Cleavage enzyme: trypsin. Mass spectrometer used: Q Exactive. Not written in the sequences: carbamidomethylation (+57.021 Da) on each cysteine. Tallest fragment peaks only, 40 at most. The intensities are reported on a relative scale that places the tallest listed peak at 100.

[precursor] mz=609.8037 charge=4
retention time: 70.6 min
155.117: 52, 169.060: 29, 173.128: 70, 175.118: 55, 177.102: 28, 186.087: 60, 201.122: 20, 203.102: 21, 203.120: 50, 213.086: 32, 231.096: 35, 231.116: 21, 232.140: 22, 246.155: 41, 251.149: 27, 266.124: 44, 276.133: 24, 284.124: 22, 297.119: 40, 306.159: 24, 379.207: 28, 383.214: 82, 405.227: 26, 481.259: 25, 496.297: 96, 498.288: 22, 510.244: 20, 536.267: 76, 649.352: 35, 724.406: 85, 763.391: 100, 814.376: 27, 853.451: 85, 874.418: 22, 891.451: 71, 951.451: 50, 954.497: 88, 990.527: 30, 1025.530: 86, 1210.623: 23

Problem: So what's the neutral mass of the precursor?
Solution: 2435.186 Da [(m/z − 1.00728) × 4].

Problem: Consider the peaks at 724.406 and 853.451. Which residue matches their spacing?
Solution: A residue mass of 129.043, that of glutamate (E), matches the observed gap of 129.045.

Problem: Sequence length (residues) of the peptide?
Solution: The peptide has 22 residues.

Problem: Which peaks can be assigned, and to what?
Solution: 175.118: y1; 186.087: internal QG; 203.102: internal TE-CO; 203.120: a2; 213.086: internal TE-H2O; 231.096: internal TE; 231.116: b2; 246.155: y2; 251.149: internal IH; 266.124: internal HQ; 276.133: internal FQ; 379.207: internal IHQ; 383.214: y3; 481.259: b4; 496.297: y4; 510.244: internal MIHQ; 724.406: y6; 853.451: y7; 951.451: b9; 954.497: y8; 1025.530: y9; 1210.623: y11

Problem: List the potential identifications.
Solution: VMIHQPMGGFQGQATEIDIHAR [99%]

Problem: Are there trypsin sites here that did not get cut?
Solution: No.

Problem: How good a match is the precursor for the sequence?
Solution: Calculation gives m/z 609.8032, hence an error of +0.8 ppm.

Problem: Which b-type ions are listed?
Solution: b2, b4 and b9.

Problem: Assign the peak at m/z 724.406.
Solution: The peak at m/z 724.406 comes from y6, that is, the last 6 residues (IDIHAR), charge 1+.